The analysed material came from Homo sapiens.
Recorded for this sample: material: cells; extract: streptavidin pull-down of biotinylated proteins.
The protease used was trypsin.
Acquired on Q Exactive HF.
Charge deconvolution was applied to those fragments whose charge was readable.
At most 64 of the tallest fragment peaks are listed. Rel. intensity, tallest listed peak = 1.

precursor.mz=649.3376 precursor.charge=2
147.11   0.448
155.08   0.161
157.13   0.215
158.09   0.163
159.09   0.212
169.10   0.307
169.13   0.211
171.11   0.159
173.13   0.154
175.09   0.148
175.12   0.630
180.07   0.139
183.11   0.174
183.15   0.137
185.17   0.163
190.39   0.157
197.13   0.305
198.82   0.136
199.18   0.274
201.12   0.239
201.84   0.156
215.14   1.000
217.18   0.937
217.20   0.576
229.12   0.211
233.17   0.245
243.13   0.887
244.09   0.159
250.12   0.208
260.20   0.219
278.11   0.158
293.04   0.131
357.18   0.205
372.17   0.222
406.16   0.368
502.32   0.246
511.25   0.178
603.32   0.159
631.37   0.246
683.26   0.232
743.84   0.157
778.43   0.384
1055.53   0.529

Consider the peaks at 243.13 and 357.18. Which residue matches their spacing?
A difference of 114.05 is observed; it matches asparagine (N), residue mass 114.04.

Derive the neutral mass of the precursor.
Mass (neutral) 1296.661 Da, computed as (m/z − 1.00728) × 2.

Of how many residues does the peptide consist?
Peptide length = 10 residues.

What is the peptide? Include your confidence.
LENYFEELLK - 0.99

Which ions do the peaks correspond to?
147.11 y1
260.20 y2
502.32 y4
631.37 y5
778.43 y6
1055.53 y8
243.13 b2
357.18 b3
215.14 a2
372.17 int EEL
406.16 int FEE

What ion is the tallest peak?
It is a2 at m/z 215.14: the first 2 residues (LE), charge 1+, minus CO.